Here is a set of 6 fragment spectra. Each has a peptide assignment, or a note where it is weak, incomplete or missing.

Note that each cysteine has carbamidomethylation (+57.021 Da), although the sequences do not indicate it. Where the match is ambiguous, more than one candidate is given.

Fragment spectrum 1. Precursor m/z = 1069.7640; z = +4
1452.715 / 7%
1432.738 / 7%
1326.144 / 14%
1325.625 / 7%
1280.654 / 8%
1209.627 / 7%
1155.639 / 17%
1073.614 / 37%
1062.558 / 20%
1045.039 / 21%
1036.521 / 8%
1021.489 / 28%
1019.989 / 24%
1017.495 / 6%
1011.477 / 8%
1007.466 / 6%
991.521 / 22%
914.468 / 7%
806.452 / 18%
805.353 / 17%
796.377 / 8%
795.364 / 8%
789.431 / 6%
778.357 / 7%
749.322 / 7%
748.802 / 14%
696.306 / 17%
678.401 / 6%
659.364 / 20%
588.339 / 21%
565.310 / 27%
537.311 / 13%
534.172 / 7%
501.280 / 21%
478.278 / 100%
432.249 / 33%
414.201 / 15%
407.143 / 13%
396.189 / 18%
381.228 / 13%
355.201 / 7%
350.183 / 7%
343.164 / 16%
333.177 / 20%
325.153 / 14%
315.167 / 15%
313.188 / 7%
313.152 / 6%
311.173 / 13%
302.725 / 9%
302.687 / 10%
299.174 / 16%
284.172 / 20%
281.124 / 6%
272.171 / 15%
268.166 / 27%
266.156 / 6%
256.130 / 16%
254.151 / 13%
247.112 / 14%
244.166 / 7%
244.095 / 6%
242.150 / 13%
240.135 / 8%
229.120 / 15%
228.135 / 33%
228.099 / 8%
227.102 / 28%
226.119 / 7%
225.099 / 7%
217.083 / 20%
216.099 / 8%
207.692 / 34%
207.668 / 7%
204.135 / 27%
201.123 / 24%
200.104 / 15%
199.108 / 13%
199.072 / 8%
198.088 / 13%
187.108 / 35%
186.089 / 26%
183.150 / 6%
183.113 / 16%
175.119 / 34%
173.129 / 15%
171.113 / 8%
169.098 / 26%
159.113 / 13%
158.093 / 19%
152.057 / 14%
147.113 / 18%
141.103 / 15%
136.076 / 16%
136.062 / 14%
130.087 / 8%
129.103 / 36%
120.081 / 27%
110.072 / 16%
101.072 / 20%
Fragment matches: 147.113 y1 +K | 284.172 y2 +H | 381.228 y3 +P | 478.278 y4 +P | 565.310 y5 +S | 678.401 y6 +L | 806.452 y7 +Q | 1073.614 y10 +PAV | 537.311 y10²⁺ | 1432.738 y13 +EET | 1045.039 y19²⁺ | 1325.625 y24²⁺ | 187.108 b2 +VS | 129.103 y1-H2O | 130.087 y1-NH3 | 789.431 y7-NH3 | 1036.521 y19-NH3²⁺ | 169.098 b2-H2O | 268.166 b3-H2O | 355.201 b4-H2O | 159.113 a2 | 299.174 internal-AVQ | 313.152 internal-PTN | 101.072 imm Q | 110.072 imm H
Putative IDs:
  VSVSSAQS(+79.97)SALSLQSISESEEPTNSKEEETPAVQLSPPHK at M+1 | 0.20
  VSVSSAQSS(+79.97)ALSLQSISESEEPTNSKEEETPAVQLSPPHK at M+1 | 0.20
  VSVSSAQSSALS(+79.97)LQSISESEEPTNSKEEETPAVQLSPPHK at M+1 | 0.15
  VSVSS(+79.97)AQSSALSLQSISESEEPTNSKEEETPAVQLSPPHK at M+1 | 0.10
  another sequence or form | 0.35
Positional isomers that this scan does not fully resolve.

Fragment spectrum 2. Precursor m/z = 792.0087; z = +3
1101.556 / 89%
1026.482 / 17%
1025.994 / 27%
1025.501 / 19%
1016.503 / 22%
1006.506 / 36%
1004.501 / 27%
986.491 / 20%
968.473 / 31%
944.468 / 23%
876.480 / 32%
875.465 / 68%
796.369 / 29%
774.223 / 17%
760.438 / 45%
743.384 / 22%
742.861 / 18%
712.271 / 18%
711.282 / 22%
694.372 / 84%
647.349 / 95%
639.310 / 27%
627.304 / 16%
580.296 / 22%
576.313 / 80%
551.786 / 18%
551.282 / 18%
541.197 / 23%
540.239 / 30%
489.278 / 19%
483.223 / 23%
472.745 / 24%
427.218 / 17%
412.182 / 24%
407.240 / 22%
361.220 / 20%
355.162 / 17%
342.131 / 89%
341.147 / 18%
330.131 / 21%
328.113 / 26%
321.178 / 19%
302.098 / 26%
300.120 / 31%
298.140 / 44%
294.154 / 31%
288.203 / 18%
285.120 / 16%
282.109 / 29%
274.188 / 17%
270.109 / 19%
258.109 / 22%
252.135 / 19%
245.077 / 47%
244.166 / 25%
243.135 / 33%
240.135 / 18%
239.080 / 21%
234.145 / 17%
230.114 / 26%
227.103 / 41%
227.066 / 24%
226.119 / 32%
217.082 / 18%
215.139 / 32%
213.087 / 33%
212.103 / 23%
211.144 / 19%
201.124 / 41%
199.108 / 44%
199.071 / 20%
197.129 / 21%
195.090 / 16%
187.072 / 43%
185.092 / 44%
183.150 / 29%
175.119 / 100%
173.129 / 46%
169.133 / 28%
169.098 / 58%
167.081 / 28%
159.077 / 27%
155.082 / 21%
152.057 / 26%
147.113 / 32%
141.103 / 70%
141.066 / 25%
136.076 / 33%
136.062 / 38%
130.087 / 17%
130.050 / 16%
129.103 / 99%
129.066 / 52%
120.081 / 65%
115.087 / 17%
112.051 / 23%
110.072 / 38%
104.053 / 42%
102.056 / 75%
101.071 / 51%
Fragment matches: 175.119 y1 +R | 274.188 y2 +V | 361.220 y3 +S | 489.278 y4 +Q | 576.313 y5 +S | 647.349 y6 +A | 760.438 y7 +L | 875.465 y8 +D | 1004.501 y9 +E | 1101.556 y10 +P | 551.282 y10²⁺ | 986.491 y9-H2O | 169.098 b2-H3PO4 | 298.140 b3-H3PO4 | 355.162 b4-H3PO4 | 412.182 b5-H3PO4 | 483.223 b6-H3PO4 | 540.239 b7-H3PO4 | 639.310 b8-H3PO4 | 239.080 a2 | 341.147 internal-NPE | 342.131 internal-PED | 101.071 imm Q | 102.056 imm E | 104.053 imm M | 551.786 y10²⁺+i
Putative IDs:
  S(+79.97)VEGGAGVDSSMNPEDLASQSVR at M+2 | 0.98
Mods: phosphorylation on S1; Intensity explained: 34%; Backbone bonds with an ion: 10 of 22; Taxon: Neurospora crassa; Residues whose order the peaks leave open: S1-N13

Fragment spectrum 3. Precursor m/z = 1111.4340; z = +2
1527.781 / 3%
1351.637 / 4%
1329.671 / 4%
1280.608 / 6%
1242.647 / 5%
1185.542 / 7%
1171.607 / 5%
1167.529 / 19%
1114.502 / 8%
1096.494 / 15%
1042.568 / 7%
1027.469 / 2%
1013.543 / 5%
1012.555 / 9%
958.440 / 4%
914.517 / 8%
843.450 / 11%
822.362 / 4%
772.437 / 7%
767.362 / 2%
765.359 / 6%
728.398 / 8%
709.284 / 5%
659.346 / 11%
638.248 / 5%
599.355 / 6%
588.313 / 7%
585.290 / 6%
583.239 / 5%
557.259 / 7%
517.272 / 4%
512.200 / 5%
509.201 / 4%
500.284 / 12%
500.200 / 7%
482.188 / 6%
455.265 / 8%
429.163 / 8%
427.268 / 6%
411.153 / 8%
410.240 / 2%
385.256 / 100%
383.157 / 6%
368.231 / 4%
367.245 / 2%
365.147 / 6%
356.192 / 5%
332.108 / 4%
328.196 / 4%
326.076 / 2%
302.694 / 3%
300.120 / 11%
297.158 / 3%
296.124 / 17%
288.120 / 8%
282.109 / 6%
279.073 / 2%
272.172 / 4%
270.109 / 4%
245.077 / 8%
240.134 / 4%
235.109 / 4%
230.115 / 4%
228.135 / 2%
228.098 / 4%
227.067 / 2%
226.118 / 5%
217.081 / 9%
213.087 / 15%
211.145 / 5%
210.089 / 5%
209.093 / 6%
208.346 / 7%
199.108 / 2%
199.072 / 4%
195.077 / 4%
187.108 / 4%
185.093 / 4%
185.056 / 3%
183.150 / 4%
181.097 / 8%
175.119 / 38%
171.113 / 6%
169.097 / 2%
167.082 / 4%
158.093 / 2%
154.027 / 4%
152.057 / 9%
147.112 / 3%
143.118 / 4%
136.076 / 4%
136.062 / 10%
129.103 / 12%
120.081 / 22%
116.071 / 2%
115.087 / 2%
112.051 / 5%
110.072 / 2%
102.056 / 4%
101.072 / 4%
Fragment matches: 175.119 y1 +R | 385.256 y3 +PL | 500.284 y4 +D | 599.355 y5 +V | 728.398 y6 +E | 958.440 y8 +DD | 326.076 b3 +GST(+79.97) | 158.093 y1-NH3 | 367.245 y3-H2O | 368.231 y3-NH3 | 1027.469 y9-H3PO4 | 1114.502 y10-H3PO4 | 1185.542 y11-H3PO4 | 228.098 b3-H3PO4 | 270.109 internal-SEA-H2O | 282.109 internal-PDS-H2O | 288.120 internal-SEA | 300.120 internal-PDS | 332.108 internal-DSE | 429.163 internal-PDSE | 500.200 internal-PDSEA | 102.056 imm E
Putative IDs:
  GST(+79.97)PDSEALASS(+79.97)DDEVDPLR at M+1 | 0.50
  GST(+79.97)PDSEALAS(+79.97)SDDEVDPLR at M+1 | 0.20
  GS(+79.97)TPDSEALASS(+79.97)DDEVDPLR at M+1 | 0.15
  GS(+79.97)TPDSEALAS(+79.97)SDDEVDPLR at M+1 | 0.05
Positional isomers that this scan does not fully resolve.
Taxon: Neurospora crassa

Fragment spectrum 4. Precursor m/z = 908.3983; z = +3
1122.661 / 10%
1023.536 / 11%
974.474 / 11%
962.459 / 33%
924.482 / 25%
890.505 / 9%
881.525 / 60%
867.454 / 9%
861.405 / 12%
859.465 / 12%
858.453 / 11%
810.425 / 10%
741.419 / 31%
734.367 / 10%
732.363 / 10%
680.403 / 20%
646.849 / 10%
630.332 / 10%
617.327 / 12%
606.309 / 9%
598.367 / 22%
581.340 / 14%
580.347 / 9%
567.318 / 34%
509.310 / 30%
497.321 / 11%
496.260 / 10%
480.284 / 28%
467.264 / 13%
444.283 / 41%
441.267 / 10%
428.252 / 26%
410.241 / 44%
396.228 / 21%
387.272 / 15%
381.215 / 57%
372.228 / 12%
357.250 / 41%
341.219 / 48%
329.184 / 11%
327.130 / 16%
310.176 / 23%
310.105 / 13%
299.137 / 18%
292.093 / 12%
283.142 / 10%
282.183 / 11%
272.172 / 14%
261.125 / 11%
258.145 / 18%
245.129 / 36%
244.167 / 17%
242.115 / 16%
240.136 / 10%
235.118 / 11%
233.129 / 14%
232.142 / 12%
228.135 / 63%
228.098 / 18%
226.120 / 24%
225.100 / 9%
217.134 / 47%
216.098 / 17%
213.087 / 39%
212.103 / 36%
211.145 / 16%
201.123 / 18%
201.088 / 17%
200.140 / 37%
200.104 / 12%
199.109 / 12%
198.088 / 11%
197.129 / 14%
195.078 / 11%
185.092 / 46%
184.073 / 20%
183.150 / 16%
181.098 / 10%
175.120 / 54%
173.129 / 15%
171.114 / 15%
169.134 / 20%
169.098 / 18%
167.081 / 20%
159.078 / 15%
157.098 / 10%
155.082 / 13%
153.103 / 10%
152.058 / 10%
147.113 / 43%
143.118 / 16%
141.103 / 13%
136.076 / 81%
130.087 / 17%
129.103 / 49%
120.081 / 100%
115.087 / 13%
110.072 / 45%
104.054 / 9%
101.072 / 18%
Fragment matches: 147.113 y1 +K | 357.250 y3 +PL | 444.283 y4 +S | 741.419 y7 +PAE | 213.087 b2 +DP | 327.130 b3 +N | 129.103 y1-H2O | 130.087 y1-NH3 | 867.454 y9-H3PO4 | 924.482 y10-H3PO4 | 195.078 b2-H2O | 310.105 b3-NH3 | 185.092 a2 | 299.137 a3 | 104.054 imm M | 110.072 imm H | 120.081 imm F | 136.076 imm Y
Putative IDs:
  DPNPYFSHGGFM(+15.99)SFVGGS(+79.97)PAESPLK at M+2 | 0.80
  another sequence or form | 0.20

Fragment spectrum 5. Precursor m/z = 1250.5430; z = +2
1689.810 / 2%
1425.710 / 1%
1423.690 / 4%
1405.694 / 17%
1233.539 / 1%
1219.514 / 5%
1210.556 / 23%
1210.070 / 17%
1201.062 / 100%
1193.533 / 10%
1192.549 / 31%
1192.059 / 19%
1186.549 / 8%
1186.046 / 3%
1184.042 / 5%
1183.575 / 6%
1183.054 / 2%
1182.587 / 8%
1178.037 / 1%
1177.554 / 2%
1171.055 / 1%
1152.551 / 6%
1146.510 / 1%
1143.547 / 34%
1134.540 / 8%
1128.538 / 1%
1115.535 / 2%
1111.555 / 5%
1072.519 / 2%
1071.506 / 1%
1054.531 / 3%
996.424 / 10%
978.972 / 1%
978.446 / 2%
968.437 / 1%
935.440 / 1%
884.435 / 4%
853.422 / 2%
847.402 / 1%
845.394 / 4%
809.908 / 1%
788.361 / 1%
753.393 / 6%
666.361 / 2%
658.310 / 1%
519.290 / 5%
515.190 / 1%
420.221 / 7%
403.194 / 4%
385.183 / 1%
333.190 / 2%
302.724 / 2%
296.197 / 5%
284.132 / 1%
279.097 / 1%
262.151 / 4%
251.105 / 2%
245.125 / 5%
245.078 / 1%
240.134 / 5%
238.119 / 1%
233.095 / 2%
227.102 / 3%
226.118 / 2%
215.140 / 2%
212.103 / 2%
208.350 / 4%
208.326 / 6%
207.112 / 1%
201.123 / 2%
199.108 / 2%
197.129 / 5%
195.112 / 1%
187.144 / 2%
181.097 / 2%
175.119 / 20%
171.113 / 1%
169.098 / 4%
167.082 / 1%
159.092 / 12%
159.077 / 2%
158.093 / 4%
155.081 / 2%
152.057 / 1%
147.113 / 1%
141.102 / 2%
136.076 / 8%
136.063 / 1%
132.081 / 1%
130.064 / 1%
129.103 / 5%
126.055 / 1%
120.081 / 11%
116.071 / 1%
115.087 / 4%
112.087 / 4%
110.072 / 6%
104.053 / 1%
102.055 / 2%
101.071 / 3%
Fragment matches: 175.119 y1 +R | 262.151 y2 +S | 333.190 y3 +A | 420.221 y4 +S | 519.290 y5 +V | 666.361 y6 +F | 753.393 y7 +S | 884.435 y8 +M | 1054.531 y10 +GL | 1111.555 y11 +G | 1182.587 y12 +A | 1192.549 y23²⁺ | 996.424 b9 | 158.093 y1-NH3 | 245.125 y2-NH3 | 403.194 y4-NH3 | 1405.694 y15-H3PO4 | 809.908 y17-H3PO4²⁺ | 853.422 y18-H3PO4²⁺ | 1071.506 y21-H3PO4²⁺ | 1143.547 y23-H3PO4²⁺ | 515.190 b5-H2O | 1219.514 b12-H3PO4 | 1201.062 parent-H3PO4²⁺ | 155.081 internal-PG | 159.077 internal-SA | 171.113 internal-GL | 233.095 internal-SY-H2O | 251.105 internal-SY | 104.053 imm M | 112.087 imm R-NH3 | 120.081 imm F | 136.076 imm Y | 159.092 imm W
Putative IDs:
  DGSWSYSGRPGS(+79.97)AGGLMSFVSASR at M+1 | 0.99
Mods: phosphorylation on S12; Intensity explained: 59%; Backbone bonds with an ion: 13 of 23; Taxon: Neurospora crassa; Residues whose order the peaks leave open: G2-R9, P10-S12, G15-L16

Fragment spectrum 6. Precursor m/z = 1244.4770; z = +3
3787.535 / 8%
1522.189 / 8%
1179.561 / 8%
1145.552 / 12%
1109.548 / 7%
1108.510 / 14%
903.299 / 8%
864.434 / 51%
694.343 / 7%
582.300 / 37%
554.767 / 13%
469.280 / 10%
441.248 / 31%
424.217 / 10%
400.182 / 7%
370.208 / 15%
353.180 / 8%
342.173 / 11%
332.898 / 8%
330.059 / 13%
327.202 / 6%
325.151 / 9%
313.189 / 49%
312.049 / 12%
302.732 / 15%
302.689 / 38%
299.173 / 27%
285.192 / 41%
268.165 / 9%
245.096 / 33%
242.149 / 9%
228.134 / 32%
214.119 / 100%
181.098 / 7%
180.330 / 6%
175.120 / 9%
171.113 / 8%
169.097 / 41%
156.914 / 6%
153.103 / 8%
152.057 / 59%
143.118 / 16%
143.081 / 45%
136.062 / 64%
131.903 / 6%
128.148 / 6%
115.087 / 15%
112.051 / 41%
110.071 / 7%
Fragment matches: 582.300 y5 | 864.434 y8 +PAN | 1108.510 y10 +PM(+15.99) | 554.767 y10²⁺ | 1179.561 y11 +A | 143.081 b2 +AA | 214.119 b3 +A | 313.189 b4 +V | 441.248 b5 +Q | 424.217 b5-NH3 | 694.343 b8-H2O | 115.087 a2 | 285.192 a4 | 242.149 internal-AAV | 299.173 internal-AVQ | 327.202 internal-VQV | 370.208 internal-AAVQ | 400.182 internal-QVGD | 110.071 imm H
Putative IDs:
  AAAVQVGDLPPS(+79.97)DS(+79.97)EES(+79.97)EDDANDAPM(+15.99)PANPNHSK | 0.45
  another sequence or form | 0.55

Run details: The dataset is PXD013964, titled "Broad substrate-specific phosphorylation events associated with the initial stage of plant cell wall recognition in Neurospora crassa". The sample was sourced from Neurospora crassa. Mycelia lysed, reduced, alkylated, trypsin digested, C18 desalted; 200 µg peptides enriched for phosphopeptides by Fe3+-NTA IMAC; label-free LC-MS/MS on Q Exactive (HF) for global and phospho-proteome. The proteins underwent trypsin digestion.